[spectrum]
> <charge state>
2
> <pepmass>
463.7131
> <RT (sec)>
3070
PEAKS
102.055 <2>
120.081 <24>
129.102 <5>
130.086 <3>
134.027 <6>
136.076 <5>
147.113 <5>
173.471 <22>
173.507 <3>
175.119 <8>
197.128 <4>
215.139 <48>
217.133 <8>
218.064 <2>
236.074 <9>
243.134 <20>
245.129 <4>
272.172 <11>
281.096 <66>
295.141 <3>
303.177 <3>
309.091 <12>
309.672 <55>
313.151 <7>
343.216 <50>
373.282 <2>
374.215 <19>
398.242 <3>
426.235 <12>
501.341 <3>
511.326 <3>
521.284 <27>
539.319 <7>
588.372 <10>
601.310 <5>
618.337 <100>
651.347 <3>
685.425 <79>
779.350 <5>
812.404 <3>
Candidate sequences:
#1 FC(cm)PFAQR, probability 99%
Modified residues: carboxymethylation on C2
Molecular formula: C42H59N11O11S
Mass error: +0.0 ppm
Share of listed intensity explained: 50%
Backbone bonds with an ion: 6 of 6
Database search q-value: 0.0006
Order not shown by the fragments: none
Fragment matches: 120.081 (immonium F), 175.119 (y1), 217.133 (internal-PF-CO), 245.129 (internal-PF), 281.096 (a2), 303.177 (y2), 309.091 (b2), 309.672 (y5^2), 374.215 (y3), 521.284 (y4), 601.310 (y5-NH3), 618.337 (y5), 779.350 (y6)

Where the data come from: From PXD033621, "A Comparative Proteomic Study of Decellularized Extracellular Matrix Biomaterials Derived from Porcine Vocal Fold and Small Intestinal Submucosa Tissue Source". This one is from Sus scrofa. Recorded for this sample: material: vocal fold; treatment: decellularized. Protease used: trypsin. Instrument | Orbitrap Fusion.